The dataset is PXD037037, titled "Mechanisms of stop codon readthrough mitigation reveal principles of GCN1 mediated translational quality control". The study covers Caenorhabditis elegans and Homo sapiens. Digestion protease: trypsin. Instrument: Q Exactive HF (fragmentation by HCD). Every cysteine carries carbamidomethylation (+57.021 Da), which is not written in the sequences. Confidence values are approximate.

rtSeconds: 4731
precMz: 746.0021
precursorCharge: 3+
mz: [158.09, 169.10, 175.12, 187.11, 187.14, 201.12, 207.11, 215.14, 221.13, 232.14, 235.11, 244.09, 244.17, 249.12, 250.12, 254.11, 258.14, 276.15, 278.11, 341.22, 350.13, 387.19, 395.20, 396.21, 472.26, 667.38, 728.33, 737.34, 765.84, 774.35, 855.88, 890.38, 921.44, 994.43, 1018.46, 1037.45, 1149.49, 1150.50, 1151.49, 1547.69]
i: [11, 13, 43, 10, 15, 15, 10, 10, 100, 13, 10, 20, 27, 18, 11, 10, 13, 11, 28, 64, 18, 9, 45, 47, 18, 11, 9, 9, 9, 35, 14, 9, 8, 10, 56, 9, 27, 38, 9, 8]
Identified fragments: y2 276.15 | y8 921.44 | y13 1547.69 | y13++ 774.35 | y14++ 855.88 | y16++ 994.43 | b2 249.12 | y2-H2O 258.14 | y3-H2O 387.19 | y9-H2O 1018.46 | y13-NH3++ 765.84 | a2 221.13
First choice: TFYNYPYNHDTSSLQEEK - high
Calculated monoisotopic mass: 2234.9756 Da
Mass error: +3.9 ppm
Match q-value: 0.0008
From protein: TEP1-F (tep-1, Q7YTU0)
Position in protein: 416-433
Taxon: Caenorhabditis elegans
Measured neutral mass: 2234.984 Da
Cleavage: one end was not made by the enzyme
Residues whose order the peaks leave open: T1-F2, Y3-N4, P6-D10, T11-E16, E17-K18